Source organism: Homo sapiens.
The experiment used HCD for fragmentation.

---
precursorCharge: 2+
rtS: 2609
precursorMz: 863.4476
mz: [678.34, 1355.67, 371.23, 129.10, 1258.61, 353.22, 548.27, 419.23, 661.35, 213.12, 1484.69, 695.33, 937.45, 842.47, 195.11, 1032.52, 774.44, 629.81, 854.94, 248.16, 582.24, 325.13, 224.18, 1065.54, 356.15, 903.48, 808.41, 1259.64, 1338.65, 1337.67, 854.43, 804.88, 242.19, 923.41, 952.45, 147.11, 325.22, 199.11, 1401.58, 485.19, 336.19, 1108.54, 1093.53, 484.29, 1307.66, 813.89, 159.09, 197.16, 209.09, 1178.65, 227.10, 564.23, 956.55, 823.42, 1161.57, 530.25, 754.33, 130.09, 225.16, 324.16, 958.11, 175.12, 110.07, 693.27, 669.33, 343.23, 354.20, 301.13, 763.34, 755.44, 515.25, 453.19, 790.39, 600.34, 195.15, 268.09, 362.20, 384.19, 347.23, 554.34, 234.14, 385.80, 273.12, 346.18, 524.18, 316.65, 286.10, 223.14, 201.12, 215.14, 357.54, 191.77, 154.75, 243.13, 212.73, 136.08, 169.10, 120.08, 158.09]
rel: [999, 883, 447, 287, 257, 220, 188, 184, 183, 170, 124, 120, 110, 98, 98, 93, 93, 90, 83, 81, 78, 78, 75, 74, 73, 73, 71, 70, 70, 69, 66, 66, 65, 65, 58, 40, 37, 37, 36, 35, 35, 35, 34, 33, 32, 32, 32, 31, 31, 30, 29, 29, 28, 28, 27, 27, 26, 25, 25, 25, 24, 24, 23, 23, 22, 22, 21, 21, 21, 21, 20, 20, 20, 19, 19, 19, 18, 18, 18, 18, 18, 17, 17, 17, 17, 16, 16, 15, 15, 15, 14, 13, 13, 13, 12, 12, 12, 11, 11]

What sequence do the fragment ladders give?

Precursor m/z = 863.4476, charge = 2+, neutral mass = 1724.881 Da.

Take water plus a proton (19.018) as the start and read the y series from the C-terminus:
y1 147.11: +128.09 = K
y2 248.16: +101.05 = T
y3 362.20: +114.04 = N
y4 419.23: +57.03 = G
y5 548.27: +129.04 = E
y6 661.35: +113.08 = L/I
y7 774.44: +113.09 = L/I
y8 903.48: +129.04 = E
y9 1032.52: +129.04 = E
y10 1161.57: +129.05 = E
y11 1258.61: +97.04 = P
y12 1355.67: +97.06 = P
Final y -> MH+: 370.22 = a stretch of undetermined residues

b ladder (N-terminus first), start = proton (1.007):
b2 242.19: +241.18 = a gap (could be K + L/I, in either order)
b3 371.23: +129.04 = E
b(n) 823.42: +452.19 = a stretch of undetermined residues
b(n) 1065.54: +242.12 = a gap (could be E + L/I, or K + N, or N + Q, in either order)
b(n) 1307.66: +242.12 = a gap (could be E + L/I, or K + N, or N + Q, in either order)

These singly charged ions give only part of the sequence: [241.18 Da]EPPEEELLEGNTK. Each L may be isoleucine.

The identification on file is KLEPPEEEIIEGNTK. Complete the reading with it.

241.18: KL, 241.179 by calculation
Its calculated mass is 1724.883 Da, and the precursor gives 1724.881.

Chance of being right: 0.99
Fragment annotation:
  678.34 y12(2+)
  1355.67 y12
  371.23 b3
  129.10 y1-H2O
  1258.61 y11
  353.22 b3-H2O
  548.27 y5
  419.23 y4
  661.35 y6
  695.33 int(PPEEEI)
  195.11 int(PP)
  1032.52 y9
  774.44 y7
  629.81 y11(2+)
  854.94 prec-NH3(2+)
  248.16 y2
  582.24 int(PPEEE)
  224.18 b2-H2O
  1065.54 b9
  356.15 int(PEE)
  903.48 y8
  1338.65 y12-NH3
  1337.67 y12-H2O
  854.43 prec-H2O(2+)
  242.19 b2
  147.11 y1
  199.11 int(EP-CO)
  485.19 int(PEEE)
  1307.66 b11
  209.09 int(EP-H2O)
  227.10 int(EP)
  823.42 b7
  1161.57 y10
  530.25 y5-H2O
  130.09 y1-NH3
  225.16 b2-NH3
  324.16 int(EPP)
  669.33 y12-H2O(2+)
  343.23 a3
  354.20 b3-NH3
  362.20 y3
  215.14 int(LE-CO)
  243.13 int(LE)